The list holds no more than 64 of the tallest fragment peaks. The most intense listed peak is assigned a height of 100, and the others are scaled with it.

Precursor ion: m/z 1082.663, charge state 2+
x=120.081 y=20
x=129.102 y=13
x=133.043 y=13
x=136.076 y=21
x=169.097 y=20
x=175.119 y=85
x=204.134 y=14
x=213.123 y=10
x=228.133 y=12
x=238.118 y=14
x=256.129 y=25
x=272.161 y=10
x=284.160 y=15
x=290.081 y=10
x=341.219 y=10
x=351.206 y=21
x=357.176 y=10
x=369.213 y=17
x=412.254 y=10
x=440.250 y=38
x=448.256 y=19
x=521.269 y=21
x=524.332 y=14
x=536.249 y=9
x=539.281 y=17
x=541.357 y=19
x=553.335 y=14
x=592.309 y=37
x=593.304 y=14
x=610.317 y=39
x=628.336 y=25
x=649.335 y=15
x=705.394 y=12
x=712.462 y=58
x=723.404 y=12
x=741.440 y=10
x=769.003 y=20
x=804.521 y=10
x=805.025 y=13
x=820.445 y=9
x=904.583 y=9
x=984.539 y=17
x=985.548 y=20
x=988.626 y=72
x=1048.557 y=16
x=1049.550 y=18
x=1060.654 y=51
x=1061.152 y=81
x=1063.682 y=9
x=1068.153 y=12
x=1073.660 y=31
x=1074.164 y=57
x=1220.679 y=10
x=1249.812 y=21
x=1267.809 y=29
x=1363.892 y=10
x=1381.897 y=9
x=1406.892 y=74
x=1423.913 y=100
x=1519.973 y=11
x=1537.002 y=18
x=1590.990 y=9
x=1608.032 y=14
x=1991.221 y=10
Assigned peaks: {"y1+": 175.119, "y4+": 541.357, "y12+": 1423.913, "y12++": 712.462, "y13+": 1537.002, "y13++": 769.003, "y14+": 1608.032, "y14++": 804.521, "y16++": 904.583, "y18++": 988.626, "b4+": 357.176, "b7+": 628.336, "b10+": 985.548, "y4-NH3+": 524.332, "y12-NH3+": 1406.892, "y13-NH3+": 1519.973, "b6-H2O+": 539.281, "b7-H2O+": 610.317, "b8-H2O+": 723.404, "precursor-H2O++": 1073.660, "precursor-NH3++": 1074.164, "internal-PA": 169.097, "internal-PAS-H2O": 238.118, "internal-PAS": 256.129, "internal-ASL": 272.161, "internal-PASL": 369.213, "internal-PASLA": 440.250, "internal-PASLAL": 553.335, "F immonium": 120.081, "y14++ 13C": 805.025}
Putative IDs:
#1 STPASLALPFVLILTVPLRR: fairly confident, 90%
Mods: none | Theoretical neutral mass: 2163.3143 Da | Intensity explained: 60% | Cleavages seen: 8 of 19 | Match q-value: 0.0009 | Taxon: Mus musculus | Neutral mass: 2163.311 Da | Order not shown by the fragments: S1-T2, P3-A4, S5-L6, P9-F10, V11-V16, P17-R19

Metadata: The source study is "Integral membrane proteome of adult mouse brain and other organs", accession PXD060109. The sample derives from Mus musculus. Protease used: trypsin.